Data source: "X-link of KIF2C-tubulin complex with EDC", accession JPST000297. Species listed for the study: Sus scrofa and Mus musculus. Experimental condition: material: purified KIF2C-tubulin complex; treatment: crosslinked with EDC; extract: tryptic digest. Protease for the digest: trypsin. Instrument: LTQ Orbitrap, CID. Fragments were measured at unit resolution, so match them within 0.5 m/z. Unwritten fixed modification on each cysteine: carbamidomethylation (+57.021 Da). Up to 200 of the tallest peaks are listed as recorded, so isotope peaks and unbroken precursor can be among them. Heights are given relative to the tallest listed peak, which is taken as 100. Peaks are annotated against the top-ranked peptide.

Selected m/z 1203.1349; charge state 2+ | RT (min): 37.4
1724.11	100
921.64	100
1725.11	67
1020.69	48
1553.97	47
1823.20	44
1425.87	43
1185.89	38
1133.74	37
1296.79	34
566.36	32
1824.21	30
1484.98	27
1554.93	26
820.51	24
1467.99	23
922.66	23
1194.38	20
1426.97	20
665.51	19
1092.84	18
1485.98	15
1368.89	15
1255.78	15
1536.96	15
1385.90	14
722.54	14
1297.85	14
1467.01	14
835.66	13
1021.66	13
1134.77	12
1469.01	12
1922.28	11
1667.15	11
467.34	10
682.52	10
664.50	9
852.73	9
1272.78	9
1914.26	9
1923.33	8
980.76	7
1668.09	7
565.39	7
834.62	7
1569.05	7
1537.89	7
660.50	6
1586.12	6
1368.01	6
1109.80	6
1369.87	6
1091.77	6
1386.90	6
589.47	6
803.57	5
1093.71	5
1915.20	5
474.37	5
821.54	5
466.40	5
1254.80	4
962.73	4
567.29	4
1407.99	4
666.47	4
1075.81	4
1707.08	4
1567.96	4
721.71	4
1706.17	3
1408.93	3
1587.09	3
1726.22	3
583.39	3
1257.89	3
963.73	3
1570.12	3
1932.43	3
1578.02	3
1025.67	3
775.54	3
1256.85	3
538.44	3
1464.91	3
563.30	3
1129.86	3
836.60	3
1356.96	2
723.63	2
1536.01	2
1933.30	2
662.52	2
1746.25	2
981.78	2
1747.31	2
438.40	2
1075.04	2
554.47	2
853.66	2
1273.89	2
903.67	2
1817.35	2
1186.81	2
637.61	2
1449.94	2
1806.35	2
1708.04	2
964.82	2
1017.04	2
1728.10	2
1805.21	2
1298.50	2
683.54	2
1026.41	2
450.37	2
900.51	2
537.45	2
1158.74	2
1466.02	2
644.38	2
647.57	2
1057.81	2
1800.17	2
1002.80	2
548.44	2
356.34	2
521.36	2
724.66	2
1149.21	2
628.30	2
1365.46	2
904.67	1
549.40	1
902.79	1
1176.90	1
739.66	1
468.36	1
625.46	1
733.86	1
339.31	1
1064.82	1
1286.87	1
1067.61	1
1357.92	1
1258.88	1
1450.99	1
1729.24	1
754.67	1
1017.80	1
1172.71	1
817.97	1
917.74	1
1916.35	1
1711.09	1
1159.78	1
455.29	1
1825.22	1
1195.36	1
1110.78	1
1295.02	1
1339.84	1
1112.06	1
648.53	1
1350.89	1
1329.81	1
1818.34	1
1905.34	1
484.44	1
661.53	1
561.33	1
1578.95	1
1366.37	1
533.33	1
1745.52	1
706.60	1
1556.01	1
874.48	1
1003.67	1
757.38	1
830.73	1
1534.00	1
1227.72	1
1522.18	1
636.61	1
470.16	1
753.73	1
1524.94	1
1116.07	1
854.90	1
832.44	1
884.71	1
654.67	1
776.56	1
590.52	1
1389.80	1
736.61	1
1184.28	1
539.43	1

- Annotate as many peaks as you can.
  474.37 is y(4)+, 589.47 is y(5)+, 660.50 is y(6)+, 820.51 is y(7)+, 921.64 is y(8)+, 1020.69 is y(9)+, 1133.74 is y(10)+, 1296.79 is y(11)+, 1425.87 is y(12)+, 1553.97 is y(13)+, 1667.15 is y(14)+, 1724.11 is y(15)+, 1823.20 is y(16)+, 1922.28 is y(17)+, 1025.67 is y(18)++, 583.39 is b(5)+, 682.52 is b(6)+, 852.73 is b(8)+, 980.76 is b(9)+, 1109.80 is b(10)+, 1272.78 is b(11)+, 1385.90 is b(12)+, 1484.98 is b(13)+, 1586.12 is b(14)+, 803.57 is y(7)-NH3+, 1536.96 is y(13)-NH3+, 466.40 is b(4)-H2O+, 467.34 is b(4)-NH3+, 565.39 is b(5)-H2O+, 566.36 is b(5)-NH3+, 664.50 is b(6)-H2O+, 665.51 is b(6)-NH3+, 721.71 is b(7)-H2O+, 722.54 is b(7)-NH3+, 834.62 is b(8)-H2O+, 835.66 is b(8)-NH3+, 962.73 is b(9)-H2O+, 1091.77 is b(10)-H2O+, 1254.80 is b(11)-H2O+, 1255.78 is b(11)-NH3+, 1368.01 is b(12)-H2O+, 1368.89 is b(12)-NH3+, 1467.01 is b(13)-H2O+, 1467.99 is b(13)-NH3+, 1567.96 is b(14)-H2O+, 1569.05 is b(14)-NH3+, 1194.38 is prec-H2O++, 468.36 is b(4)-NH3+ M+1, 567.29 is b(5)-NH3+ M+1, 590.52 is y(5)+ M+1, 661.53 is y(6)+ M+1, 666.47 is b(6)-NH3+ M+1, 683.54 is b(6)+ M+1, 723.63 is b(7)-NH3+ M+1, 821.54 is y(7)+ M+1, 836.60 is b(8)-NH3+ M+1, 853.66 is b(8)+ M+1, 922.66 is y(8)+ M+1, 981.78 is b(9)+ M+1, 1021.66 is y(9)+ M+1, 1110.78 is b(10)+ M+1, 1134.77 is y(10)+ M+1, 1256.85 is b(11)-NH3+ M+1, 1273.89 is b(11)+ M+1, 1297.85 is y(11)+ M+1, 1369.87 is b(12)-NH3+ M+1, 1386.90 is b(12)+ M+1, 1426.97 is y(12)+ M+1, 1469.01 is b(13)-NH3+ M+1, 1485.98 is b(13)+ M+1, 1537.89 is y(13)-NH3+ M+1, 1554.93 is y(13)+ M+1, 1570.12 is b(14)-NH3+ M+1, 1587.09 is b(14)+ M+1, 1668.09 is y(14)+ M+1, 1725.11 is y(15)+ M+1, 1824.21 is y(16)+ M+1, 1923.33 is y(17)+ M+1

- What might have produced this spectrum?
  * QQVQVVGLQEYLVTCADDVIK [0.99]

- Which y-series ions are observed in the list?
  y4, y5, y6, y7, y8, y9, y10, y11, y12, y13, y14, y15, y16, y17 and y18.

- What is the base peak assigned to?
  m/z: 1724.11 | Ion: y(15)+ | Description: the last 15 residues (GLQEYLVTCADDVIK), charge 1+

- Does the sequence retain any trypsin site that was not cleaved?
  Missed sites: 0.

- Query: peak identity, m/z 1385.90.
  m/z 1385.90 is labelled b(12)+, which refers to the first 12 residues (QQVQVVGLQEYL), charge 1+.